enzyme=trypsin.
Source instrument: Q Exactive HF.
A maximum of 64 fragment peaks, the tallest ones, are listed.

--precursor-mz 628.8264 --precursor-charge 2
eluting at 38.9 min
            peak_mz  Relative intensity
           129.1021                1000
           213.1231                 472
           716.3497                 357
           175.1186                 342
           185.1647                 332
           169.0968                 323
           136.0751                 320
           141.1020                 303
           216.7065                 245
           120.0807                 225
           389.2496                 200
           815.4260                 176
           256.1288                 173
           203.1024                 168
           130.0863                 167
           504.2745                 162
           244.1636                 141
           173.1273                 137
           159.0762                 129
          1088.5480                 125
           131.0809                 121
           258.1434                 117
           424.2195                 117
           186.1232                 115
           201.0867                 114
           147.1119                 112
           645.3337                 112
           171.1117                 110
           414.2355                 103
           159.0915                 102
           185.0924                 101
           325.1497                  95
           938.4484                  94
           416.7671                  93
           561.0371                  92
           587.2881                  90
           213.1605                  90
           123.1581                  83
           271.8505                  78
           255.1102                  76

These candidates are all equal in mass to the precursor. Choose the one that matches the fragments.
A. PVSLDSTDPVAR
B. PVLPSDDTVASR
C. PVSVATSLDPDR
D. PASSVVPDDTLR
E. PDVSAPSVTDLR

Candidate D. Totals of matched b and y ions: 1 for A, 1 for B, 1 for C, 8 for D and 2 for E.

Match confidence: 0.99
Peak identities: [(141.1020, "a(2)"), (169.0968, "b(2)"), (175.1186, "y(1)"), (256.1288, "b(3)"), (325.1497, "b(4)-H2O"), (389.2496, "y(3)"), (424.2195, "b(5)-H2O"), (504.2745, "y(4)"), (716.3497, "y(6)"), (815.4260, "y(7)"), (1088.5480, "y(10)")]